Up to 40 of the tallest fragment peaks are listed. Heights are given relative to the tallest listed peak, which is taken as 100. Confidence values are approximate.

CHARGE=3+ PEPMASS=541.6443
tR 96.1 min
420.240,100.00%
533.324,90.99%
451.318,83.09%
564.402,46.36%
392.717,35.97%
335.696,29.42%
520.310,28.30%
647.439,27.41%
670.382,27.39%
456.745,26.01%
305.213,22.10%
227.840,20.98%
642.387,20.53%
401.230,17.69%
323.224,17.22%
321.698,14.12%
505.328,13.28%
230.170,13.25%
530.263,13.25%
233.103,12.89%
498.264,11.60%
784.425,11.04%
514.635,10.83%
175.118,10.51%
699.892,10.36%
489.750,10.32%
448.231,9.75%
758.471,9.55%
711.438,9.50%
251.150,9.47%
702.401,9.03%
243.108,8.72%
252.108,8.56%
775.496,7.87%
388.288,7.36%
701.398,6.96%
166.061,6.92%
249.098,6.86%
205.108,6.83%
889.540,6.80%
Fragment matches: 451.318 y1 +K(+304.21), 564.402 y2 +I, 711.438 y3 +M(+15.99), 420.240 b1 +(+304.21)-D, 533.324 b2 +L, 670.382 b3 +H, 335.696 b3^2, 784.425 b4 +N, 392.717 b4^2, 456.745 b5^2 +Q, 530.263 b6^2 +M(+15.99), 647.439 y3-CH4SO, 775.496 y4-CH4SO, 889.540 y5-CH4SO, 448.231 b5-NH3^2, 505.328 a2, 642.387 a3, 520.310 precursor-CH4SO^3, 243.108 internal NQ, 251.150 internal LH, 252.108 internal HN, 305.213 tag ion
Hits:
1. (+304.21)-DLHNQM(+15.99)IK(+304.21)	99%
Mods: a TMTpro tag on the N-terminus, oxidation on M6 and a TMTpro tag on K8
Calculated monoisotopic mass: 1621.9107 Da
Error: +0.2 ppm
Matched intensity: 76%
Cleavages seen: 7 of 7
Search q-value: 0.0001
Species: Homo sapiens

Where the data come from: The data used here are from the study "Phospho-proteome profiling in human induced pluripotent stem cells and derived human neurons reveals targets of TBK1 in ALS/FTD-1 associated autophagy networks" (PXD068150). Species sampled: Homo sapiens. Sample conditions: method: TMTpro 18-plex, Orbitrap HCD MS2. The enzyme used for digestion was trypsin. The method of fragmentation was HCD.